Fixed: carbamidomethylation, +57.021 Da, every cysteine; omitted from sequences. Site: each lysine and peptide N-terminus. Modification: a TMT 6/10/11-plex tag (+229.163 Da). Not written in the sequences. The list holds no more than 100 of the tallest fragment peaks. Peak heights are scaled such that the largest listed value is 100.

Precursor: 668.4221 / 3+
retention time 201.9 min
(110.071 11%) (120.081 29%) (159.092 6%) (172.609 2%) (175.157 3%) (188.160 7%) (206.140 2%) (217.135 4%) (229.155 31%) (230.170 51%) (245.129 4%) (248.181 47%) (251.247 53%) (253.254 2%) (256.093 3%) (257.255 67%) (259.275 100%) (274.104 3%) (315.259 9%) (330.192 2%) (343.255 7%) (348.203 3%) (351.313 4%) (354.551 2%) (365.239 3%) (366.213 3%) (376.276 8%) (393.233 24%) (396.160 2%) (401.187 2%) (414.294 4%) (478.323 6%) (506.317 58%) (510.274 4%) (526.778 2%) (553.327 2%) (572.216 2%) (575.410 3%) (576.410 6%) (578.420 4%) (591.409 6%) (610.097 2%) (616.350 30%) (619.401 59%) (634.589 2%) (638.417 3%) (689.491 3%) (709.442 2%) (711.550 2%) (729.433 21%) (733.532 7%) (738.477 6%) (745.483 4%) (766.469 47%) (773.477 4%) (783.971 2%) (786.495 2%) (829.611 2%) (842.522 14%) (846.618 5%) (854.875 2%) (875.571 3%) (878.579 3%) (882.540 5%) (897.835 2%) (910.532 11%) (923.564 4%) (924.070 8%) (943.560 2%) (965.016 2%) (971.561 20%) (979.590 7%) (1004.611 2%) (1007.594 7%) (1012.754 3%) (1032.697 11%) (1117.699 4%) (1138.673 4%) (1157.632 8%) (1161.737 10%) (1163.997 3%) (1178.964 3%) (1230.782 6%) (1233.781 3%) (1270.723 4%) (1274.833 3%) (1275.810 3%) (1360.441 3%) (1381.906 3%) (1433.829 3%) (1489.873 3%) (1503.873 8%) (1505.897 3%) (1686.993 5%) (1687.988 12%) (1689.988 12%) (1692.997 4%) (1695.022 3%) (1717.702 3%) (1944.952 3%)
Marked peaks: y1 +K at 376.276, y2 +K at 733.532, y3 +I at 846.618, y4 +W at 1032.697, y5 +E at 1161.737, y6 +L at 1274.833, b1 +L at 343.255, b2 +A at 414.294, b4 +SD at 616.350, b5 +L at 729.433, b6 +L at 842.522, b7 +E at 971.561, b8 +W at 1157.632, b9 +I at 1270.723, a1 at 315.259, a7 at 943.560, imm W at 159.092, intact tag at 230.170
Call: LASDLLEWIKK (99%)
Molecular formula: C86[13C]12H162N17[15N]3O23 | Bonds covered: 9 of 10 | Protein match: Actinin alpha (MGAL_10B074205, A0A8B6H3U1) | Residues: 92-102 | Species: Mytilus galloprovincialis | Measured neutral mass: 2002.244 Da

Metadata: Derived from Mytilus galloprovincialis. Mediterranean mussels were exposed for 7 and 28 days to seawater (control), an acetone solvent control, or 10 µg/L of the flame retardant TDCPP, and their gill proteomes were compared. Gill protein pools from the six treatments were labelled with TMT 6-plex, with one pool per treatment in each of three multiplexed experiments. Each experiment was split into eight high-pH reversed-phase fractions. Sample details: run type: fraction series; material: gills; mixed conditions: control, solvent control (acetone) and TDCPP 10 µg/L at 7 and 28 days; extract: high pH reversed-phase peptide fraction; fraction: fraction 8. Protein cleavage by trypsin. Data were collected on LTQ Orbitrap Elite.